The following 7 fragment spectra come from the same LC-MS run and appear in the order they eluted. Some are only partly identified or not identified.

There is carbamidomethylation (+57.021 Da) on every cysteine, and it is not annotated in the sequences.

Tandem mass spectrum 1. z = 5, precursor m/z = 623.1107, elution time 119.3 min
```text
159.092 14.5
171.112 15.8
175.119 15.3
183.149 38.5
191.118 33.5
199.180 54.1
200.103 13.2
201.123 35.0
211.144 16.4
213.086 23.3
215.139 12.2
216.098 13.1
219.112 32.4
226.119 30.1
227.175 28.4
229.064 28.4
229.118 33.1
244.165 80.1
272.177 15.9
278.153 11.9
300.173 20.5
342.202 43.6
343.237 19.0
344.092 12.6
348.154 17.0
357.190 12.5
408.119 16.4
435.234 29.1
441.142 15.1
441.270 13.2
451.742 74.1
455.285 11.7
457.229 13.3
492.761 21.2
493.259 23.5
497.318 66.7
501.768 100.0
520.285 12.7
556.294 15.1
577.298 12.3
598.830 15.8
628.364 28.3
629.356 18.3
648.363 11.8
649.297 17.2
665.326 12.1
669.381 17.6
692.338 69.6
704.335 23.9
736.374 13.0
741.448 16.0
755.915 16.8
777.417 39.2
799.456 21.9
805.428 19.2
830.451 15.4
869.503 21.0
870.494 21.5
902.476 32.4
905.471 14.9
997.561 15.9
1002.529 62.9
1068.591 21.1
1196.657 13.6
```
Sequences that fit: {"IWGYETPDGSFAQFTNVQAQQLMPRPK picked at isotope +2": 0.99}
Calculated monoisotopic mass: 3108.5127 Da
Organism: Ruegeria pomeroyi
Assignments:
```text
159.092 14.5 "W immonium"
171.112 15.8 "unassigned"
175.119 15.3 "unassigned"
183.149 38.5 "unassigned"
191.118 33.5 "unassigned"
199.180 54.1 "unassigned"
200.103 13.2 "unassigned"
201.123 35.0 "unassigned"
211.144 16.4 "unassigned"
213.086 23.3 "unassigned"
215.139 12.2 "unassigned"
216.098 13.1 "unassigned"
219.112 32.4 "unassigned"
226.119 30.1 "unassigned"
227.175 28.4 "unassigned"
229.064 28.4 "unassigned"
229.118 33.1 "unassigned"
244.165 80.1 "y2"
272.177 15.9 "a2"
278.153 11.9 "unassigned"
300.173 20.5 "b2"
342.202 43.6 "unassigned"
343.237 19.0 "unassigned"
344.092 12.6 "unassigned"
348.154 17.0 "unassigned"
357.190 12.5 "b3"
408.119 16.4 "unassigned"
435.234 29.1 "unassigned"
441.142 15.1 "unassigned"
441.270 13.2 "unassigned"
451.742 74.1 "unassigned"
455.285 11.7 "unassigned"
457.229 13.3 "unassigned"
492.761 21.2 "unassigned"
493.259 23.5 "unassigned"
497.318 66.7 "y4"
501.768 100.0 "unassigned"
520.285 12.7 "unassigned"
556.294 15.1 "unassigned"
577.298 12.3 "unassigned"
598.830 15.8 "y10^2+"
628.364 28.3 "y5"
629.356 18.3 "unassigned"
648.363 11.8 "y11^2+"
649.297 17.2 "b5"
665.326 12.1 "unassigned"
669.381 17.6 "unassigned"
692.338 69.6 "unassigned"
704.335 23.9 "unassigned"
736.374 13.0 "unassigned"
741.448 16.0 "y6"
755.915 16.8 "y13^2+"
777.417 39.2 "unassigned"
799.456 21.9 "unassigned"
805.428 19.2 "unassigned"
830.451 15.4 "unassigned"
869.503 21.0 "y7"
870.494 21.5 "unassigned"
902.476 32.4 "unassigned"
905.471 14.9 "unassigned"
997.561 15.9 "y8"
1002.529 62.9 "y17^2+"
1068.591 21.1 "y9"
1196.657 13.6 "y10"
```

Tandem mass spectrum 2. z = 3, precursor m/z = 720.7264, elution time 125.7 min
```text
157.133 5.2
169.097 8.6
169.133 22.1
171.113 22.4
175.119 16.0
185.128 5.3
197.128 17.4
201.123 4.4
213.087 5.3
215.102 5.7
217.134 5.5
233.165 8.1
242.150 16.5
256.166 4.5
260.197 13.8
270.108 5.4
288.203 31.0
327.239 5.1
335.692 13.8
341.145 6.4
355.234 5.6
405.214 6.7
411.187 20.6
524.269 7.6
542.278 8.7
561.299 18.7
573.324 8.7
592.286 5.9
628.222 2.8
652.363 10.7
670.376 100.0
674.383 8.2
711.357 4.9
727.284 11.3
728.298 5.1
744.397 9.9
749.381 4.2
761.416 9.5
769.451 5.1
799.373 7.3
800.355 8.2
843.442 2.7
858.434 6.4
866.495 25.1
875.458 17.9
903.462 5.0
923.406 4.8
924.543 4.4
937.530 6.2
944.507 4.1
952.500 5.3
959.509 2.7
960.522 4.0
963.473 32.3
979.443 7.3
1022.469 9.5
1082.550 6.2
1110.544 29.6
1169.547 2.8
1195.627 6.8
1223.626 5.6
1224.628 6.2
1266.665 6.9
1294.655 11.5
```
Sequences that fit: {"VAALLSGDVDFIAPVPPTDLK, carrying a sodium ion in place of a proton (+21.982 Da) at an undetermined site": 0.90}
Organism: Ruegeria pomeroyi
Assignments:
```text
157.133 5.2 "int AL-CO"
169.097 8.6 "int AP"
169.133 22.1 "int PV-CO"
171.113 22.4 "b2"
175.119 16.0 "unassigned"
185.128 5.3 "int AL"
197.128 17.4 "int PV"
201.123 4.4 "int LS"
213.087 5.3 "unassigned"
215.102 5.7 "int VD"
217.134 5.5 "unassigned"
233.165 8.1 "unassigned"
242.150 16.5 "b3"
256.166 4.5 "int AAL"
260.197 13.8 "y2"
270.108 5.4 "unassigned"
288.203 31.0 "unassigned"
327.239 5.1 "a4"
335.692 13.8 "y6^2+"
341.145 6.4 "unassigned"
355.234 5.6 "b4"
405.214 6.7 "unassigned"
411.187 20.6 "int PPTD"
524.269 7.6 "int PPTDL"
542.278 8.7 "unassigned"
561.299 18.7 "unassigned"
573.324 8.7 "y5"
592.286 5.9 "unassigned"
628.222 2.8 "unassigned"
652.363 10.7 "y6-H2O"
670.376 100.0 "y6"
674.383 8.2 "unassigned"
711.357 4.9 "unassigned"
727.284 11.3 "unassigned"
728.298 5.1 "unassigned"
744.397 9.9 "unassigned"
749.381 4.2 "b8"
761.416 9.5 "unassigned"
769.451 5.1 "y7"
799.373 7.3 "unassigned"
800.355 8.2 "unassigned"
843.442 2.7 "unassigned"
858.434 6.4 "unassigned"
866.495 25.1 "y8"
875.458 17.9 "unassigned"
903.462 5.0 "y17^2+"
923.406 4.8 "unassigned"
924.543 4.4 "unassigned"
937.530 6.2 "y9"
944.507 4.1 "unassigned"
952.500 5.3 "unassigned"
959.509 2.7 "unassigned"
960.522 4.0 "unassigned"
963.473 32.3 "b10"
979.443 7.3 "unassigned"
1022.469 9.5 "unassigned"
1082.550 6.2 "a11"
1110.544 29.6 "b11"
1169.547 2.8 "unassigned"
1195.627 6.8 "a12"
1223.626 5.6 "b12"
1224.628 6.2 "b12 13C"
1266.665 6.9 "a13"
1294.655 11.5 "b13"
```

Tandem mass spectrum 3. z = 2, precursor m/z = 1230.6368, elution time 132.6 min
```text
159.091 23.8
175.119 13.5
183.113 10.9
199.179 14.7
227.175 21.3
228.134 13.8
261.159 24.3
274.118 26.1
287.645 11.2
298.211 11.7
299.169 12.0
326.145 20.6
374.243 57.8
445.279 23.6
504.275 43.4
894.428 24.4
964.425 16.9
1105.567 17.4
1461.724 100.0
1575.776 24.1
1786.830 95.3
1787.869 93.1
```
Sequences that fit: {"LLFLANPN[Deamidated]NPTGTMLEIDELSR picked at isotope +1": 0.75, "LLFLANPNN[Deamidated]PTGTMLEIDELSR picked at isotope +1": 0.10, "LLFLANPNNPTGTMLEIDELSR picked at isotope +2": 0.05}
Organism: Ruegeria pomeroyi
Assignments for the first candidate:
```text
159.091 23.8 "unassigned"
175.119 13.5 "y1"
183.113 10.9 "unassigned"
199.179 14.7 "a2"
227.175 21.3 "b2"
228.134 13.8 "unassigned"
261.159 24.3 "int LF"
274.118 26.1 "unassigned"
287.645 11.2 "unassigned"
298.211 11.7 "unassigned"
299.169 12.0 "int LAN"
326.145 20.6 "unassigned"
374.243 57.8 "b3"
445.279 23.6 "int LFLA"
504.275 43.4 "y4"
894.428 24.4 "y16^2+"
964.425 16.9 "unassigned"
1105.567 17.4 "y9"
1461.724 100.0 "y13"
1575.776 24.1 "y14"
1786.830 95.3 "unassigned"
1787.869 93.1 "y16"
```

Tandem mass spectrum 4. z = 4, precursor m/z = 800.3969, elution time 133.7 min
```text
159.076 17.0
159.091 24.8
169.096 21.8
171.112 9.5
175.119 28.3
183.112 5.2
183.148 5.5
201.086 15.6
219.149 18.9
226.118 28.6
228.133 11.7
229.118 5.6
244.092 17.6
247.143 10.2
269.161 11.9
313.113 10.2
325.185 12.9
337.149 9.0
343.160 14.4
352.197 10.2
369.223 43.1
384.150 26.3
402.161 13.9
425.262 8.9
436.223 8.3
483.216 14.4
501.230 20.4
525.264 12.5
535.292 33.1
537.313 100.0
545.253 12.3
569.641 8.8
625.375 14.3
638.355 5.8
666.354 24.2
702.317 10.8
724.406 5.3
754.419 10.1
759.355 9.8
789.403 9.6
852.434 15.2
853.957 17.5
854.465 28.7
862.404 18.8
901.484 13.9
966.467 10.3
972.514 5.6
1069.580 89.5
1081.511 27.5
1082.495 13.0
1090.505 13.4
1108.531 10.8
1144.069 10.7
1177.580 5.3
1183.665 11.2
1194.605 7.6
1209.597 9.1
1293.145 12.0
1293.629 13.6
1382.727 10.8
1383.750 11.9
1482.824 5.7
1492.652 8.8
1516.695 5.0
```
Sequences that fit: {"SADGAVLPAMAEEVEPQVAELPAFETVLHR with a sodium ion in place of a proton (+21.982 Da); the site is not settled": 0.40}
Assignments:
```text
159.076 17.0 "b2"
159.091 24.8 "unassigned"
169.096 21.8 "unassigned"
171.112 9.5 "unassigned"
175.119 28.3 "y1"
183.112 5.2 "unassigned"
183.148 5.5 "unassigned"
201.086 15.6 "unassigned"
219.149 18.9 "unassigned"
226.118 28.6 "unassigned"
228.133 11.7 "int GAV"
229.118 5.6 "unassigned"
244.092 17.6 "int ADG"
247.143 10.2 "unassigned"
269.161 11.9 "unassigned"
313.113 10.2 "b4-H2O"
325.185 12.9 "int PQV"
337.149 9.0 "unassigned"
343.160 14.4 "int DGAV"
352.197 10.2 "unassigned"
369.223 43.1 "unassigned"
384.150 26.3 "b5-H2O"
402.161 13.9 "b5"
425.262 8.9 "y3"
436.223 8.3 "unassigned"
483.216 14.4 "b6-H2O"
501.230 20.4 "b6"
525.264 12.5 "int PQVAE"
535.292 33.1 "y9^2+"
537.313 100.0 "unassigned"
545.253 12.3 "unassigned"
569.641 8.8 "y15^3+"
625.375 14.3 "y5"
638.355 5.8 "unassigned"
666.354 24.2 "unassigned"
702.317 10.8 "unassigned"
724.406 5.3 "unassigned"
754.419 10.1 "y6"
759.355 9.8 "unassigned"
789.403 9.6 "unassigned"
852.434 15.2 "unassigned"
853.957 17.5 "y15^2+"
854.465 28.7 "y15^2+ 13C"
862.404 18.8 "unassigned"
901.484 13.9 "y7"
966.467 10.3 "b11-H2O"
972.514 5.6 "y8"
1069.580 89.5 "y9"
1081.511 27.5 "unassigned"
1082.495 13.0 "unassigned"
1090.505 13.4 "unassigned"
1108.531 10.8 "unassigned"
1144.069 10.7 "unassigned"
1177.580 5.3 "unassigned"
1183.665 11.2 "unassigned"
1194.605 7.6 "unassigned"
1209.597 9.1 "unassigned"
1293.145 12.0 "y23^2+"
1293.629 13.6 "unassigned"
1382.727 10.8 "y12"
1383.750 11.9 "unassigned"
1482.824 5.7 "unassigned"
1492.652 8.8 "b15"
1516.695 5.0 "unassigned"
```

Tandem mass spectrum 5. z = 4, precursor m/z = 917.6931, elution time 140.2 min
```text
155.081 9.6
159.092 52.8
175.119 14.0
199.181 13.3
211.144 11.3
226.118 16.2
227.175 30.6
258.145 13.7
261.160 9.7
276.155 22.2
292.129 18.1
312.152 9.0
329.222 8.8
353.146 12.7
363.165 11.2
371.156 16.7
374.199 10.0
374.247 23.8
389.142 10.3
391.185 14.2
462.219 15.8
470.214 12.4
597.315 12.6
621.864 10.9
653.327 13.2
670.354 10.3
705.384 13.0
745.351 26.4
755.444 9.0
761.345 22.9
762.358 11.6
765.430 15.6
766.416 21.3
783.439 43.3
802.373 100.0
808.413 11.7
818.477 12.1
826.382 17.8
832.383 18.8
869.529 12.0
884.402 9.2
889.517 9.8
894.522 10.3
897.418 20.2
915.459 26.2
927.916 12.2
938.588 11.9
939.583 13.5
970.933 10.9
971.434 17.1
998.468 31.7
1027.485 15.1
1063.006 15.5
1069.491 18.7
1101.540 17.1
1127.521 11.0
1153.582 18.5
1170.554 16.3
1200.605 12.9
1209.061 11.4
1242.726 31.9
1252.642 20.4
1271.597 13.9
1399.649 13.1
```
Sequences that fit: {"LGASVQNIPGSEVYQALSSGAIDGTEWIGPWADEK + a sodium ion in place of a proton (+21.982 Da) (site open)": 0.40}
Assignments:
```text
155.081 9.6 "int PG"
159.092 52.8 "W immonium"
175.119 14.0 "unassigned"
199.181 13.3 "unassigned"
211.144 11.3 "int IP"
226.118 16.2 "unassigned"
227.175 30.6 "unassigned"
258.145 13.7 "y2-H2O"
261.160 9.7 "unassigned"
276.155 22.2 "y2"
292.129 18.1 "int YQ"
312.152 9.0 "unassigned"
329.222 8.8 "unassigned"
353.146 12.7 "unassigned"
363.165 11.2 "int YQA"
371.156 16.7 "int PGSE"
374.199 10.0 "unassigned"
374.247 23.8 "unassigned"
389.142 10.3 "unassigned"
391.185 14.2 "y3"
462.219 15.8 "y4"
470.214 12.4 "unassigned"
597.315 12.6 "unassigned"
621.864 10.9 "unassigned"
653.327 13.2 "b7-NH3"
670.354 10.3 "b7"
705.384 13.0 "unassigned"
745.351 26.4 "y6"
755.444 9.0 "a8"
761.345 22.9 "unassigned"
762.358 11.6 "unassigned"
765.430 15.6 "b8-H2O"
766.416 21.3 "b8-NH3"
783.439 43.3 "b8"
802.373 100.0 "y7"
808.413 11.7 "unassigned"
818.477 12.1 "unassigned"
826.382 17.8 "unassigned"
832.383 18.8 "unassigned"
869.529 12.0 "unassigned"
884.402 9.2 "unassigned"
889.517 9.8 "unassigned"
894.522 10.3 "unassigned"
897.418 20.2 "unassigned"
915.459 26.2 "y8"
927.916 12.2 "unassigned"
938.588 11.9 "unassigned"
939.583 13.5 "unassigned"
970.933 10.9 "y18^2+"
971.434 17.1 "y18^2+ 13C"
998.468 31.7 "unassigned"
1027.485 15.1 "y19^2+"
1063.006 15.5 "y20^2+"
1069.491 18.7 "unassigned"
1101.540 17.1 "y9"
1127.521 11.0 "unassigned"
1153.582 18.5 "b12"
1170.554 16.3 "unassigned"
1200.605 12.9 "unassigned"
1209.061 11.4 "unassigned"
1242.726 31.9 "unassigned"
1252.642 20.4 "b13"
1271.597 13.9 "unassigned"
1399.649 13.1 "unassigned"
```

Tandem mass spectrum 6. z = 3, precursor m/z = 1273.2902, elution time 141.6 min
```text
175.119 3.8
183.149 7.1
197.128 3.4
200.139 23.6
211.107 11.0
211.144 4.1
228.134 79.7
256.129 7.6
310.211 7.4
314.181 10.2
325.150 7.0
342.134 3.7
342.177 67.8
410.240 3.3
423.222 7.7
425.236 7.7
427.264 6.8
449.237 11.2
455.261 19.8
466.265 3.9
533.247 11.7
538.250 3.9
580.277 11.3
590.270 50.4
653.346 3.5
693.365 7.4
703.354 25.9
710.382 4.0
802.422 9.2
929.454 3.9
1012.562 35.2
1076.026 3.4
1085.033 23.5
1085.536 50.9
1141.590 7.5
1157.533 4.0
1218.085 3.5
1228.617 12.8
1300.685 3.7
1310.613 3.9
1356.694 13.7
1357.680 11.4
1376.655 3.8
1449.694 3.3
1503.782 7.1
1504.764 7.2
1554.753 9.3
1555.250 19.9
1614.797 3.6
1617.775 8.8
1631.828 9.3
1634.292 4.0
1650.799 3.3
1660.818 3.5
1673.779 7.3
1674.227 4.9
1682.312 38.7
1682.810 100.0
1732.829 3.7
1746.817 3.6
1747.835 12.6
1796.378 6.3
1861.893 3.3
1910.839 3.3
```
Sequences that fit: unknown

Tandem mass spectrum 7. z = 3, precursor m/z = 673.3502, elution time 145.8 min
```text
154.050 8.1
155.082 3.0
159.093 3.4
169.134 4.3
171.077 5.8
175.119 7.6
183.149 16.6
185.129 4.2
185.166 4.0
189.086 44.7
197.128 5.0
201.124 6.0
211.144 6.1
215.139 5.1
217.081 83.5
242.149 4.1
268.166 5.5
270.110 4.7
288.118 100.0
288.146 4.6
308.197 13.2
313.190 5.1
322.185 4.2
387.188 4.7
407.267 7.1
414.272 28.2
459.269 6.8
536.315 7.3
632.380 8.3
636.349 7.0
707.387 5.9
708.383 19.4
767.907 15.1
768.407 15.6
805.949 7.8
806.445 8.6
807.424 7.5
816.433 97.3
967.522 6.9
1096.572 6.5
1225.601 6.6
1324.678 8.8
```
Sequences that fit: {"SEAVPPIVEEALEAFPGLK and a sodium ion in place of a proton (+21.982 Da), position not fixed by the fragments": 0.90}
Organism: Ruegeria pomeroyi
Assignments:
```text
154.050 8.1 "unassigned"
155.082 3.0 "int PG"
159.093 3.4 "unassigned"
169.134 4.3 "int VP-CO"
171.077 5.8 "unassigned"
175.119 7.6 "unassigned"
183.149 16.6 "int PI-CO"
185.129 4.2 "int AL"
185.166 4.0 "unassigned"
189.086 44.7 "a2"
197.128 5.0 "int VP"
201.124 6.0 "unassigned"
211.144 6.1 "int PI"
215.139 5.1 "unassigned"
217.081 83.5 "b2"
242.149 4.1 "unassigned"
268.166 5.5 "int AVP"
270.110 4.7 "b3-H2O"
288.118 100.0 "b3"
288.146 4.6 "unassigned"
308.197 13.2 "int PPI"
313.190 5.1 "unassigned"
322.185 4.2 "unassigned"
387.188 4.7 "b4"
407.267 7.1 "int VPPI"
414.272 28.2 "y4"
459.269 6.8 "unassigned"
536.315 7.3 "unassigned"
632.380 8.3 "y6"
636.349 7.0 "unassigned"
707.387 5.9 "unassigned"
708.383 19.4 "unassigned"
767.907 15.1 "y14^2+"
768.407 15.6 "y14^2+ 13C"
805.949 7.8 "unassigned"
806.445 8.6 "unassigned"
807.424 7.5 "y15-H2O^2+"
816.433 97.3 "y15^2+"
967.522 6.9 "y9"
1096.572 6.5 "y10"
1225.601 6.6 "y11"
1324.678 8.8 "y12"
```

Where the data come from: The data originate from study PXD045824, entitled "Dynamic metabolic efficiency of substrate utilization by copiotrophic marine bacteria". The study covers Alteromonas macleodii and Ruegeria pomeroyi DSS-3. Recorded for this sample: strain: DSS-3; material: cells; medium: acetate. Proteins were cut into peptides with trypsin. Mass spectrometer used: Orbitrap Fusion.